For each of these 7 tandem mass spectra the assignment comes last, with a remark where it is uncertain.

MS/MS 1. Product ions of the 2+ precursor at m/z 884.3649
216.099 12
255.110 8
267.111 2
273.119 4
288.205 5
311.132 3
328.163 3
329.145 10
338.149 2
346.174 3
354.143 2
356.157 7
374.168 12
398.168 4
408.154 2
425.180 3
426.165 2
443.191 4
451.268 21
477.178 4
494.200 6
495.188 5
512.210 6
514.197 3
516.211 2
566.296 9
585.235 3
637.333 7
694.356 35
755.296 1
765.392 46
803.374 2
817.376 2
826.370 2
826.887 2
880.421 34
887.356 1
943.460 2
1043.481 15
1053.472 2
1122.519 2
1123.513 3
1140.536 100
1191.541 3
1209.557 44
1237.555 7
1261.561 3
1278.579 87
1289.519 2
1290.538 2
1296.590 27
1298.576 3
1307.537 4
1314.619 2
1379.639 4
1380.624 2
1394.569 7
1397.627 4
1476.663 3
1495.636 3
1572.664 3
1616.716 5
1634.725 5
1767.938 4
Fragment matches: 288.205 (y2), 451.268 (y3), 566.296 (y4), 637.333 (y5), 694.356 (y6), 765.392 (y7), 880.421 (y8), 1043.481 (y9), 1140.536 (y10), 1307.537 (y11), 1394.569 (y12), 273.119 (b3), 374.168 (b4), 1122.519 (y10-H2O), 1123.513 (y10-NH3), 1209.557 (y11-H3PO4), 1289.519 (y11-H2O), 1296.590 (y12-H3PO4), 1397.627 (y13-H3PO4), 255.110 (b3-H2O), 356.157 (b4-H2O), 443.191 (b5-H2O), 346.174 (a4), 216.099 (internal-TN)
Peptide: GTNTSS[Phospho]PYDAGADYLR, very high, 99%
Mods: phosphorylation on S6
Mass error: +0.2 ppm
Bond coverage: 12 of 15
Protein match: Zinc finger protein 280C (ZNF280C, Q8ND82)
Observed mass: 1766.715 Da

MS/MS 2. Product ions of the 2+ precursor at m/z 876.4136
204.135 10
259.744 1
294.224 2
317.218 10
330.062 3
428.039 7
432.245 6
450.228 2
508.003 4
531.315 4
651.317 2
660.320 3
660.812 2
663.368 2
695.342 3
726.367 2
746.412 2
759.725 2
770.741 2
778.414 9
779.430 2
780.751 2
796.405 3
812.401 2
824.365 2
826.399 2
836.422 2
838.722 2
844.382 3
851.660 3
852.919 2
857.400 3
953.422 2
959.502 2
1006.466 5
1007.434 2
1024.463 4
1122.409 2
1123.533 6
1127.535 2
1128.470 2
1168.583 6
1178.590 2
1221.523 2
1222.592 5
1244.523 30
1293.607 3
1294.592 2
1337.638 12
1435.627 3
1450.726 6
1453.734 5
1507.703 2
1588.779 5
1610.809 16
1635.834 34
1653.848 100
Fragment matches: 204.135 (y2), 317.218 (y3), 432.245 (y4), 531.315 (y5), 959.502 (y9), 1221.523 (b11), 1435.627 (b13), 1453.734 (y14-H3PO4), 695.342 (b7-H3PO4), 953.422 (b9-H3PO4), 1024.463 (b10-H3PO4), 1123.533 (b11-H3PO4), 1222.592 (b12-H3PO4), 1337.638 (b13-H3PO4), 1450.726 (b14-H3PO4)
Peptide: VTS[Phospho]RGPDEEAVVDLGK, high, 85%; VT[Phospho]SRGPDEEAVVDLGK, very low, 10%
Same sequence; the site is what is uncertain.
Mods: phosphorylation on S3
Mass error: -0.7 ppm
Bond coverage: 5 of 15
Protein match: Isoform 8 of Sodium bicarbonate cotransporter 3 (SLC4A7, Q9Y6M7-8)
Observed mass: 1750.813 Da

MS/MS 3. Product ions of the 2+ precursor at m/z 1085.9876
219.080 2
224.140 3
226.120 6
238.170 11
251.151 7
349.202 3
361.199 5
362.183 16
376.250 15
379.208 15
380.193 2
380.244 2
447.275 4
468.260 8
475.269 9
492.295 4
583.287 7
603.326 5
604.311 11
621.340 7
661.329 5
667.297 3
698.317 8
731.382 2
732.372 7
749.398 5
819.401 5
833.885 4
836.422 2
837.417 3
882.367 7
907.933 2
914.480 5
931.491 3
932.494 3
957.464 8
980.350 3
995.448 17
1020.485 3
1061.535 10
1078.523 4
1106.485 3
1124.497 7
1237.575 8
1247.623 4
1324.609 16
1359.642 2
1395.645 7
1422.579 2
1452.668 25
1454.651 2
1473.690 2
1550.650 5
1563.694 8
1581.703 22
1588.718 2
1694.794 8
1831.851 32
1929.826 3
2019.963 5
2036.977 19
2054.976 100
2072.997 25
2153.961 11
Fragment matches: 980.350 (y7), 1422.579 (y11), 1550.650 (y12), 1929.826 (y15), 379.208 (b3), 492.295 (b4), 621.340 (b5), 749.398 (b6), 882.367 (y7-H3PO4), 1324.609 (y11-H3PO4), 1452.668 (y12-H3PO4), 1581.703 (y13-H3PO4), 1694.794 (y14-H3PO4), 1831.851 (y15-H3PO4), 224.140 (b2-H2O), 361.199 (b3-H2O), 362.183 (b3-NH3), 475.269 (b4-NH3), 603.326 (b5-H2O), 604.311 (b5-NH3), 731.382 (b6-H2O), 732.372 (b6-NH3), 380.193 (internal-HLE)
Peptide: IQHLEQLLESIT[Phospho]ES[Phospho]ENK, moderate, 75%; IQHLEQLLES[Phospho]ITES[Phospho]ENK, very low, 5%; another sequence or form, very low, 20%
Same sequence; the site is what is uncertain.
Protein match: Nesprin-2 (SYNE2, Q8WXH0)
Observed mass: 2169.961 Da

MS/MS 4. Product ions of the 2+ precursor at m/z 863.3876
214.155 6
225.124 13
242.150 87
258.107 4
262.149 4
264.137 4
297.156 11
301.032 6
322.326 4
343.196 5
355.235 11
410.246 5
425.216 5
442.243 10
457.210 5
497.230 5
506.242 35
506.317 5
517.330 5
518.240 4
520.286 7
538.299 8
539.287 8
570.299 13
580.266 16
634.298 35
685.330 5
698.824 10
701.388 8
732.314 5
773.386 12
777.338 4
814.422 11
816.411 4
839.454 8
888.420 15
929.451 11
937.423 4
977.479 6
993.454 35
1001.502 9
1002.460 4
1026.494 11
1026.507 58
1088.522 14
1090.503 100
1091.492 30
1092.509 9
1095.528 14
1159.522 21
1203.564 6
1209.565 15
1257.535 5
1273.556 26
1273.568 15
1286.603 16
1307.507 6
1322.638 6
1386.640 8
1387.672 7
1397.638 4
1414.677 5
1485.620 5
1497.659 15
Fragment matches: 262.149 (y2), 506.242 (y4), 634.298 (y5), 993.454 (y8), 497.230 (y8^2), 1090.503 (y9), 242.150 (b2), 355.235 (b3), 442.243 (y4-CH4SO), 570.299 (y5-CH4SO), 685.330 (y6-CH4SO), 929.451 (y8-CH4SO), 1026.507 (y9-CH4SO), 1159.522 (y10-H3PO4), 580.266 (y10-H3PO4^2), 1273.568 (y11-H3PO4), 1386.640 (y12-H3PO4), 225.124 (b2-NH3), 538.299 (b5-H3PO4), 214.155 (a2), 457.210 (internal-PPFD)
Peptide: LQINS[Phospho]PPFDQPM[Oxidation]SR, very high, 99%
Mods: phosphorylation on S5 and oxidation on M12
Mass error: +0.8 ppm
Bond coverage: 7 of 13
Protein match: Cyclin-dependent kinase 17 (CDK17, Q00537)
Observed mass: 1724.761 Da

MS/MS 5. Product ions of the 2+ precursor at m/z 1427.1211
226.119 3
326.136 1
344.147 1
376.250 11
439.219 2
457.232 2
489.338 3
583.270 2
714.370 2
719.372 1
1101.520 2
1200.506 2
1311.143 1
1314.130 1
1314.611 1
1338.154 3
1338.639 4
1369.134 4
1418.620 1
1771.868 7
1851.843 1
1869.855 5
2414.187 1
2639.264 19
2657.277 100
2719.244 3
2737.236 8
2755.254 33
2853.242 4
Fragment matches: 344.147 (b3), 457.232 (b4), 714.370 (b7), 1101.520 (b12), 1200.506 (y11-H3PO4), 326.136 (b3-H2O), 439.219 (b4-H2O), 583.270 (b6-H2O), 1418.620 (p-NH3^2), 2853.242 (p)
Peptide: [Acetyl]-AETLSGLGDSGAAGAAALSS[Phospho]ASS[Phospho]ETGTRR, very low, 10%; [Acetyl]-AETLSGLGDSGAAGAAALS[Phospho]SASS[Phospho]ETGTRR, very low, 10%; [Acetyl]-AETLSGLGDSGAAGAAALSS[Phospho]AS[Phospho]SETGTRR, very low, 10%; [Acetyl]-AETLSGLGDSGAAGAAALSSAS[Phospho]S[Phospho]ETGTRR, very low, 10%; another sequence or form, low, 60%
Same sequence; the site is what is uncertain.
Observed mass: 2852.228 Da

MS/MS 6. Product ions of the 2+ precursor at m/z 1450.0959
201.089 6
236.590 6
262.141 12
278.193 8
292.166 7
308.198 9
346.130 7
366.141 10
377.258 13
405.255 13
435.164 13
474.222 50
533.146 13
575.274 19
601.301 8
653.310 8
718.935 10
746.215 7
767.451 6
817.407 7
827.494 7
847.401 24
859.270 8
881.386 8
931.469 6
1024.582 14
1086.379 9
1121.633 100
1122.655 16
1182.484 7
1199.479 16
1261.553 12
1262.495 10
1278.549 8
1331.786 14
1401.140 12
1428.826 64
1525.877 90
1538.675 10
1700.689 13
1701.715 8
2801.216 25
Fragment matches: 262.141 (y2), 474.222 (y4), 575.274 (y5), 817.407 (y7), 1261.553 (y11), 1700.689 (y14), 366.141 (b3), 533.146 (b4), 859.270 (b7), 1086.379 (b9), 1199.479 (b10), 435.164 (b4-H3PO4), 201.089 (a2), 1401.140 (p-H3PO4^2)
Peptide: [Acetyl]-GEHS[Phospho]PDNNIIYFEAEEDELTPDDK, high, 90%
Mods: acetylation on the N-terminus and phosphorylation on S4
Mass error: +0.5 ppm
Bond coverage: 10 of 23
Protein match: Metal regulatory transcription factor 1 (MTF1, Q14872)
Observed mass: 2898.177 Da

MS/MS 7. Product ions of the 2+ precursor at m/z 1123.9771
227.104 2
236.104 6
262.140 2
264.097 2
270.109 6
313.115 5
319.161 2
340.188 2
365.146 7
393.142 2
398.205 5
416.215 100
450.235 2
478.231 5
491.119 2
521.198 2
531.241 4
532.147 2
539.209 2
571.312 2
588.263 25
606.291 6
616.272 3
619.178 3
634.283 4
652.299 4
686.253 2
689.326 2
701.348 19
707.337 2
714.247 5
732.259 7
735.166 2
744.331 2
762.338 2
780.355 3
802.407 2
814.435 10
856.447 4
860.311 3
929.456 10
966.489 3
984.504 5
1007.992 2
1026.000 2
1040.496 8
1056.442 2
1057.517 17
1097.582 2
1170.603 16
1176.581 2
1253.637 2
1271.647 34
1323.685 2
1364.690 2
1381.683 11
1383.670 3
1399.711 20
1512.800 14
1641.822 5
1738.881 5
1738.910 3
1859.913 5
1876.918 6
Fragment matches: 262.140 (y2), 319.161 (y3), 416.215 (y4), 531.241 (y5), 588.263 (y6), 701.348 (y7), 814.435 (y8), 929.456 (y9), 1057.517 (y10), 1170.603 (y11), 1271.647 (y12), 1399.711 (y13), 1512.800 (y14), 1641.822 (y15), 1738.881 (y16), 735.166 (b6), 398.205 (y4-H2O), 1040.496 (y10-NH3), 1253.637 (y12-H2O), 227.104 (internal-PE), 270.109 (internal-GDP), 340.188 (internal-PEL)
Peptide: SS[Phospho]SS[Phospho]PELQTLQDILGDPGDK, low, 40%; SSS[Phospho]S[Phospho]PELQTLQDILGDPGDK, low, 40%; SS[Phospho]S[Phospho]SPELQTLQDILGDPGDK, very low, 15%
Same sequence; the site is what is uncertain.
Protein match: Tuberin (TSC2, P49815)
Observed mass: 2245.940 Da

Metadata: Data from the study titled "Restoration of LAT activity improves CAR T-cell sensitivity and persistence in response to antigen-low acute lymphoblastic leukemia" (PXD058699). The analysed material came from Homo sapiens. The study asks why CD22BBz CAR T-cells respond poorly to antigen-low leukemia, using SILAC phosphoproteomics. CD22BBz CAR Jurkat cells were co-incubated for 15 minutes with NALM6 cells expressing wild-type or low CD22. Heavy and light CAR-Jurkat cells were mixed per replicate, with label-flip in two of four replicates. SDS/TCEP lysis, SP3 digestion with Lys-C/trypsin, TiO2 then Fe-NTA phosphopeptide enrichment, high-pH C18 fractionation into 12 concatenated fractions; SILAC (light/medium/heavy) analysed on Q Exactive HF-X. The sample was digested using trypsin. MS instrument: Q Exactive HF-X. Fragment peaks have been charge-reduced to 1+ wherever their charge could be determined.